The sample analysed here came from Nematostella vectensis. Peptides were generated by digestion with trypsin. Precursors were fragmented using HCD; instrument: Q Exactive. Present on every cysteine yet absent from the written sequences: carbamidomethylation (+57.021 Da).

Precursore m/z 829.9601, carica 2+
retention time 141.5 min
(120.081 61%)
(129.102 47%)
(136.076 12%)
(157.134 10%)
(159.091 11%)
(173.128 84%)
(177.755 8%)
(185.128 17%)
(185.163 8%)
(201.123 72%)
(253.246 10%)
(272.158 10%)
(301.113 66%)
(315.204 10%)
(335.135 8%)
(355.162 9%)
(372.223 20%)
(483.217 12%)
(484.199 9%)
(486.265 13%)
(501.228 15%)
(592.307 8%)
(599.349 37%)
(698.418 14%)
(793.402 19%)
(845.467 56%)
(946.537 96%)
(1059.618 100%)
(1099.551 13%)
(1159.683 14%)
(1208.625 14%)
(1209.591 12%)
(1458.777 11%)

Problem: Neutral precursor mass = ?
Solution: Neutral mass: 1657.906 Da; formula: (m/z − 1.00728) × 2.

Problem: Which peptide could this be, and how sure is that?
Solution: SIANDVITFVLNGPAK
Probability: 99%
Could also be: nothing close

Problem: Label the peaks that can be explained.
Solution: 315.204 y3, 372.223 y4, 486.265 y5, 599.349 y6, 698.418 y7, 946.537 y9, 1059.618 y10, 1458.777 y14, 201.123 b2, 272.158 b3, 501.228 b5, 129.102 y1-18, 483.217 b5-18, 484.199 b5-17, 173.128 a2, 157.134 internal IA-28, 185.128 internal IA, 301.113 internal AND, 120.081 imm(F)

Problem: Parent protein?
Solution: Carboxypeptidase Q (NEMVEDRAFT_v1g186283, A7S6G6), residues 56 to 71.

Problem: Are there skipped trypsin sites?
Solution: None.

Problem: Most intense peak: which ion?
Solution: m/z 1059.618 corresponds to y10, i.e. the last 10 residues (ITFVLNGPAK), charge 1+.